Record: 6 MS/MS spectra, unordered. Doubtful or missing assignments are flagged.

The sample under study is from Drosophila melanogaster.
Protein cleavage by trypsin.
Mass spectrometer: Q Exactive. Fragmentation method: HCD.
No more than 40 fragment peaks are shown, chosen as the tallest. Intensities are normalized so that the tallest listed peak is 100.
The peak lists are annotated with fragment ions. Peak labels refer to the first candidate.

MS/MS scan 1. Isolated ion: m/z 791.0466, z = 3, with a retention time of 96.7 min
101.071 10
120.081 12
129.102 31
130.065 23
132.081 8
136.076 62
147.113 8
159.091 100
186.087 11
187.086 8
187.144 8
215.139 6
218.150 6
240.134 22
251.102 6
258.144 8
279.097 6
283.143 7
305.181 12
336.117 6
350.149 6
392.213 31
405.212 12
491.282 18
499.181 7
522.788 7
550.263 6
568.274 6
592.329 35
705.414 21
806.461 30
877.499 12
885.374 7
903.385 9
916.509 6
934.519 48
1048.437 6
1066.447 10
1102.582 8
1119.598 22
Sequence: none found

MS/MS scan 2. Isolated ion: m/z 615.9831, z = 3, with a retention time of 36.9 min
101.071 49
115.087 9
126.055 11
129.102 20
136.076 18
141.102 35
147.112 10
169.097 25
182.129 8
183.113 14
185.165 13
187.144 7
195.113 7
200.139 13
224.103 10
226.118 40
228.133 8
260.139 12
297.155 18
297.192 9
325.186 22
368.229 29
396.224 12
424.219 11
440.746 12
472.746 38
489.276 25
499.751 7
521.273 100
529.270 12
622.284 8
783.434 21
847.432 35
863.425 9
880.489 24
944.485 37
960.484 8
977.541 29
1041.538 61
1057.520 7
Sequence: unidentified

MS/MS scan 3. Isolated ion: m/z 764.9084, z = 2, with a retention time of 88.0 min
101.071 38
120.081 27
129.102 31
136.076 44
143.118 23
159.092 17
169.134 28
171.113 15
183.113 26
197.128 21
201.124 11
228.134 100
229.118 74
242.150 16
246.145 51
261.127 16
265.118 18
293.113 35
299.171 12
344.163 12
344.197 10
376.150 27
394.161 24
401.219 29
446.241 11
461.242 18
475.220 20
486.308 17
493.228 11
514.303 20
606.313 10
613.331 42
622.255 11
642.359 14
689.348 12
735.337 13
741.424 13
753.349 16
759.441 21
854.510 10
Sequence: unidentified

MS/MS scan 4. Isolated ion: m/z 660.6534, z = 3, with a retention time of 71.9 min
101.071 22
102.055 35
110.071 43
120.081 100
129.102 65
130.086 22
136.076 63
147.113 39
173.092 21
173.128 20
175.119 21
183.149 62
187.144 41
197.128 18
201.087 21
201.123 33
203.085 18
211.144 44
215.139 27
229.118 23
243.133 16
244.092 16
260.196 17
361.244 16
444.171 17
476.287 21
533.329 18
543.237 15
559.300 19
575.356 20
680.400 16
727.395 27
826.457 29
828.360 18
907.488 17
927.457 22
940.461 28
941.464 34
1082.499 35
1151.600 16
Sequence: not identified

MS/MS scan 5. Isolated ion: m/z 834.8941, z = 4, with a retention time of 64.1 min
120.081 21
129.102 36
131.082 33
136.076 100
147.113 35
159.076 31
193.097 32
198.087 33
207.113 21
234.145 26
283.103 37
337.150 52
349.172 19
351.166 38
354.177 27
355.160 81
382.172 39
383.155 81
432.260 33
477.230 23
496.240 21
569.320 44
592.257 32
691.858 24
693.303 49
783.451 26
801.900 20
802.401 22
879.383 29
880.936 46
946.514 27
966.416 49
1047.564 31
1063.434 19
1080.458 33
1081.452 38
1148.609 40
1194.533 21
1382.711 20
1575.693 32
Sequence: no confident match

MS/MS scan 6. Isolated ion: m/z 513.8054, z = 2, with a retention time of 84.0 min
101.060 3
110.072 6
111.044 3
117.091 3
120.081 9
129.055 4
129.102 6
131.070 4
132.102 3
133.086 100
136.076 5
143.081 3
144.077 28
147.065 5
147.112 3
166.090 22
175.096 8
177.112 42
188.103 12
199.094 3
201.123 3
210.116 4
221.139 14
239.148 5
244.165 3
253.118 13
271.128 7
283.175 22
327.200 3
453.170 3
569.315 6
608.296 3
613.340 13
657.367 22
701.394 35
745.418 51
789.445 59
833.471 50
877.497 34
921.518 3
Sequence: unassigned